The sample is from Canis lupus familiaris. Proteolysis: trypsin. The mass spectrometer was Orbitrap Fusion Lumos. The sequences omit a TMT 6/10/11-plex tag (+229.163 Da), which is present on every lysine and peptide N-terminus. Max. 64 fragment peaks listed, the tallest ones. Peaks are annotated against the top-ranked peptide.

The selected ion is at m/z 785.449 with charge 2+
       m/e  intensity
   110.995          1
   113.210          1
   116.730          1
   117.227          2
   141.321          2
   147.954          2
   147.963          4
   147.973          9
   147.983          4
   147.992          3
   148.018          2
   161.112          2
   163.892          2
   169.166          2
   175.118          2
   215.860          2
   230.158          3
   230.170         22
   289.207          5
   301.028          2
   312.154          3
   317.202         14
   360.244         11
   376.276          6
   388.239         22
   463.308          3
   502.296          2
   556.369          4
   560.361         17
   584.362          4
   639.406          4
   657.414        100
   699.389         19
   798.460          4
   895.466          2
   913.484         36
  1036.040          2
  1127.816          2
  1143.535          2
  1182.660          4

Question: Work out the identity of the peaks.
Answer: [(376.276, "y1"), (463.308, "y2"), (560.361, "y3"), (657.414, "y4"), (1182.660, "y9"), (317.202, "b1"), (388.239, "b2"), (584.362, "b4"), (699.389, "b5"), (798.460, "b6"), (913.484, "b7"), (639.406, "y4-H2O"), (895.466, "b7-H2O"), (289.207, "a1"), (360.244, "a2"), (556.369, "a4"), (312.154, "internal PVD"), (230.170, "whole tag")]

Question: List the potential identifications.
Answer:
1. SAPVDVDPPSK (confidence 0.99)

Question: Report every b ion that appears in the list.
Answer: b1, b2, b4, b5, b6 and b7.

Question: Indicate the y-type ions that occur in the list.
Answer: y1, y2, y3, y4 and y9.

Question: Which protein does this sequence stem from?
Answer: Spliceosome associated factor 3, U4/U6 recycling protein (SART3, A0A8I3PXC8), residues 789 to 799; it is shared, with other genes numbering 4.